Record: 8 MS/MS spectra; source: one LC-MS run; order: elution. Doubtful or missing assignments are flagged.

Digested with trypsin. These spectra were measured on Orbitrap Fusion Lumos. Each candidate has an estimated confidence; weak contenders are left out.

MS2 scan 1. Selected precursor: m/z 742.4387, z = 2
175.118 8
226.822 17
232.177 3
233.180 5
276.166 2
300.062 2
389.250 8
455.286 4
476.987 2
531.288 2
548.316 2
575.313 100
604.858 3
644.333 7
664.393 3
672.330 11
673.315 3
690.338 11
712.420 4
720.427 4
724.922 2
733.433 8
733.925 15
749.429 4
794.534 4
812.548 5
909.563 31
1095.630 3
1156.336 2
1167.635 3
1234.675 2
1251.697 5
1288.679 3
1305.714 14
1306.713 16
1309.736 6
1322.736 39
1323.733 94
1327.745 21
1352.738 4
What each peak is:
* 175.118 = y(1)
* 276.166 = y(2)
* 389.250 = y(3)
* 575.313 = y(5)
* 690.338 = y(6)
* 794.534 = b(2)
* 909.563 = b(3)
* 1095.630 = b(5)
* 548.316 = b(5)²⁺
* 604.858 = b(6)²⁺
* 672.330 = y(6)-H2O
* 673.315 = y(6)-NH3
* 733.433 = p-H2O²⁺
* 733.925 = p-NH3²⁺
Putative IDs:
* [TMTpro]-GK[TMTpro]N[Deamidated]GELTR [secure, 99%]
Share of listed intensity explained: 43%
Bond coverage: 5 of 7
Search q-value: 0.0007

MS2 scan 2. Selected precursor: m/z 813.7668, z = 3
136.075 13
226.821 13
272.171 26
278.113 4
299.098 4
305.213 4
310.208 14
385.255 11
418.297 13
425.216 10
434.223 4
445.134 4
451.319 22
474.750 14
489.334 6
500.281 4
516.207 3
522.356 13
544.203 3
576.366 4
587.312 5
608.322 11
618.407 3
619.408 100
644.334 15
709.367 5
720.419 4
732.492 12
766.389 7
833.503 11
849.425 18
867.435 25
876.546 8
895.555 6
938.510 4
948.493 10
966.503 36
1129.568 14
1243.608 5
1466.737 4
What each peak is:
* 451.319 = y(1)
* 522.356 = y(2)
* 619.408 = y(3)
* 310.208 = y(3)²⁺
* 732.492 = y(4)
* 895.555 = y(5)
* 608.322 = b(3)
* 709.367 = b(4)
* 766.389 = b(5)
* 867.435 = b(6)
* 966.503 = b(7)
* 1129.568 = b(8)
* 1243.608 = b(9)
* 849.425 = b(6)-H2O
* 948.493 = b(7)-H2O
* 938.510 = a(7)
* 278.113 = int(YN)
* 136.075 = immonium Y
* 305.213 = intact tag
Putative IDs:
* [TMTpro]-STDTGTVYNN[Deamidated]SVYIPAK[TMTpro] [probable, 85%]
Share of listed intensity explained: 66%
Bond coverage: 12 of 16
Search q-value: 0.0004
Protein: Uncharacterized protein (Bd3604, Q6MHE5)
Position in protein: 172-188

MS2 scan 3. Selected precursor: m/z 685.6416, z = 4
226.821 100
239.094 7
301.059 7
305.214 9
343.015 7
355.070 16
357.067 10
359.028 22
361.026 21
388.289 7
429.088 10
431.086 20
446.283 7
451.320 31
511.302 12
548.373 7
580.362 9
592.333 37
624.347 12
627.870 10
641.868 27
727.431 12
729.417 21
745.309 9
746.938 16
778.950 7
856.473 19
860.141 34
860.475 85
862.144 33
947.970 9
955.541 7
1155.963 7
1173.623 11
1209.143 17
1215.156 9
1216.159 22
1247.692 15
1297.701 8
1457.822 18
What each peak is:
* 511.302 = y(6)²⁺
* 1247.692 = y(8)
* 624.347 = y(8)²⁺
* 1457.822 = y(10)
* 729.417 = y(10)²⁺
* 778.950 = y(11)²⁺
* 446.283 = b(3)²⁺
* 592.333 = b(5)²⁺
* 641.868 = b(6)²⁺
* 746.938 = b(8)²⁺
* 305.214 = intact tag
Putative IDs:
* [TMTpro]-D[Dehydrated]GK[TMTpro]YEVPLPEVGEEK[TMTpro]R [outside chance, 35%]

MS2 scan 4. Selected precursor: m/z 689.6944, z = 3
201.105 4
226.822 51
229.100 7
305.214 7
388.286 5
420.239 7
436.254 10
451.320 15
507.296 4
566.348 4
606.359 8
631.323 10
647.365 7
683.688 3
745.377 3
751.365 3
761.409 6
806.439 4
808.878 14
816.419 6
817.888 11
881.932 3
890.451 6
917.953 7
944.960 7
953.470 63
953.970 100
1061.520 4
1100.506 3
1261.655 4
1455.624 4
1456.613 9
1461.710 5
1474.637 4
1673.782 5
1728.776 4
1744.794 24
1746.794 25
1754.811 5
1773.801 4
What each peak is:
* 451.320 = y(1)
* 566.348 = y(2)
* 1261.655 = y(9)
* 631.323 = y(9)²⁺
* 1461.710 = y(11)
* 816.419 = y(13)²⁺
* 436.254 = b(1)
* 507.296 = b(2)
* 606.359 = b(3)
* 806.439 = b(5)
* 683.688 = p-H2O³⁺
* 305.214 = intact tag
Putative IDs:
* [TMTpro]-MAVAESGMGIVEDK[TMTpro] with a sodium ion in place of a proton (+21.982 Da) (unlocalised) [uncertain, 40%]

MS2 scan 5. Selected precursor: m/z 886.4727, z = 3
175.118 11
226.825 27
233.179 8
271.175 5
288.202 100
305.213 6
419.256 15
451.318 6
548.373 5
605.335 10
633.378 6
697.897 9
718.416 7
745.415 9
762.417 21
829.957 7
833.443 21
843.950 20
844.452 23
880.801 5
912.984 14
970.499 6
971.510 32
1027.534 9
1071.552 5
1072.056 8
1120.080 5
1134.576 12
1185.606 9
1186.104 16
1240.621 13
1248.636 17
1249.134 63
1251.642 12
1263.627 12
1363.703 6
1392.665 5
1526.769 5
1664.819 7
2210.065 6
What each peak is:
* 175.118 = y(1)
* 288.202 = y(2)
* 745.415 = y(7)
* 971.510 = y(9)
* 1134.576 = y(10)
* 1263.627 = y(11)
* 1392.665 = y(12)
* 912.984 = y(13)²⁺
* 970.499 = y(14)²⁺
* 1120.080 = y(16)²⁺
* 419.256 = b(1)
* 605.335 = b(2)
* 718.416 = b(3)
* 833.443 = b(4)
* 633.378 = b(5)²⁺
* 697.897 = b(6)²⁺
* 762.417 = b(7)²⁺
* 843.950 = b(8)²⁺
* 1071.552 = b(13)²⁺
* 1185.606 = b(15)²⁺
* 271.175 = y(2)-NH3
* 880.801 = p-NH3³⁺
* 305.213 = intact tag
* 844.452 = b(8)²⁺ isotope
* 1072.056 = b(13)²⁺ isotope
* 1186.104 = b(15)²⁺ isotope
Putative IDs:
* [TMTpro]-NWIDK[TMTpro]EEYPQ[Deamidated]SAAIDLR [secure, 98%]
Share of listed intensity explained: 67%
Bond coverage: 12 of 16
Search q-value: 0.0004

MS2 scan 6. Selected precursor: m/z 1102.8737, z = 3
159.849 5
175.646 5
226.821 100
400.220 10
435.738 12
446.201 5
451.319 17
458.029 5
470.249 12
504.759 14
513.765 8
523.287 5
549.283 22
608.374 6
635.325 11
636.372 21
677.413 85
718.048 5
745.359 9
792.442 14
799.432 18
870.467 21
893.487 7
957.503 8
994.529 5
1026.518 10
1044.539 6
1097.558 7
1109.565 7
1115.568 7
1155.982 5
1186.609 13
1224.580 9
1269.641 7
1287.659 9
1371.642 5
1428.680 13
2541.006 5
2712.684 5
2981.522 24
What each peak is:
* 451.319 = y(1)
* 677.413 = y(3)
* 792.442 = y(4)
* 893.487 = y(5)
* 994.529 = y(6)
* 1109.565 = y(7)
* 1224.580 = y(8)
* 1371.642 = y(9)
* 1428.680 = y(10)
* 523.287 = b(2)
* 636.372 = b(3)
* 799.432 = b(4)
* 870.467 = b(5)
* 957.503 = b(6)
* 1044.539 = b(7)
* 1115.568 = b(8)
* 1186.609 = b(9)
* 1287.659 = b(10)
* 1026.518 = b(7)-H2O
* 1097.558 = b(8)-H2O
* 1269.641 = b(10)-H2O
* 608.374 = a(3)
Putative IDs:
* [TMTpro]-SMIYASSAATYGAGELGFDDTTDPEK[TMTpro] selected as M+1 [secure, 99%]
Share of listed intensity explained: 53%
Bond coverage: 18 of 25
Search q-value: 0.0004
Protein: ADP-L-glycero-D-manno-heptose-6-epimerase (rfaD, Q6MHK5)
Position in protein: 109-134

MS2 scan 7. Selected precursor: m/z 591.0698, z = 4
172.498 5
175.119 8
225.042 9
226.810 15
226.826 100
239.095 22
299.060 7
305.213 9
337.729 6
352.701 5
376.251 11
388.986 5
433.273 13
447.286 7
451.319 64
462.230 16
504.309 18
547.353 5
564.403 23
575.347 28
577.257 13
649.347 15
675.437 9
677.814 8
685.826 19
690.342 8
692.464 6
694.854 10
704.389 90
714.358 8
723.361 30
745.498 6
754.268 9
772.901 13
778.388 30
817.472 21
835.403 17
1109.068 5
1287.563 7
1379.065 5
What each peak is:
* 451.319 = y(1)
* 564.403 = y(2)
* 692.464 = y(3)
* 694.854 = y(9)²⁺
* 723.361 = y(10)²⁺
* 772.901 = y(11)²⁺
* 376.251 = b(1)
* 447.286 = b(2)
* 504.309 = b(3)
* 575.347 = b(4)
* 704.389 = b(5)
* 817.472 = b(6)
* 675.437 = y(3)-NH3
* 714.358 = y(10)-H2O²⁺
* 547.353 = a(4)
* 305.213 = intact tag
Putative IDs:
* [TMTpro]-AAGAELVGMEDLADQIK[TMTpro] and a sodium ion in place of a proton (+21.982 Da), position not fixed by the fragments [probable, 90%]

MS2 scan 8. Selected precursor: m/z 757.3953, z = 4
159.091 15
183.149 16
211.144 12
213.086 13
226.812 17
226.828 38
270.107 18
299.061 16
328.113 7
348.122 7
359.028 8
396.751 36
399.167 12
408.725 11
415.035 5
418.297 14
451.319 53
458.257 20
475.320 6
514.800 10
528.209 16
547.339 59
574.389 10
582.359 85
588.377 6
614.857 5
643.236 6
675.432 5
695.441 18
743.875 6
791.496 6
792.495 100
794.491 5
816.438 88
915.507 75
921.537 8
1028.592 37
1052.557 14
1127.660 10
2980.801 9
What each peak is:
* 451.319 = y(1)
* 582.359 = y(2)
* 695.441 = y(3)
* 792.495 = y(4)
* 396.751 = y(4)²⁺
* 921.537 = y(5)
* 418.297 = b(1)
* 547.339 = b(2)
* 816.438 = b(5)
* 915.507 = b(6)
* 1028.592 = b(7)
* 1127.660 = b(8)
* 183.149 = int(PI-CO)
* 211.144 = int(PI)
* 213.086 = int(DP)
* 270.107 = int(PGD)
* 328.113 = int(DPD)
* 399.167 = int(PDW)
* 528.209 = int(PDWE)
* 159.091 = immonium W
Putative IDs:
* [TMTpro]-IEPGDVLVTDM[Oxidation]TDPDWEPIMK[TMTpro] selected as M+1 [uncertain, 50%]
* [TMTpro]-IEPGDVLVTDMTDPDW[Oxidation]EPIMK[TMTpro] selected as M+1 [outside chance, 30%]
The peaks do not settle the modification site.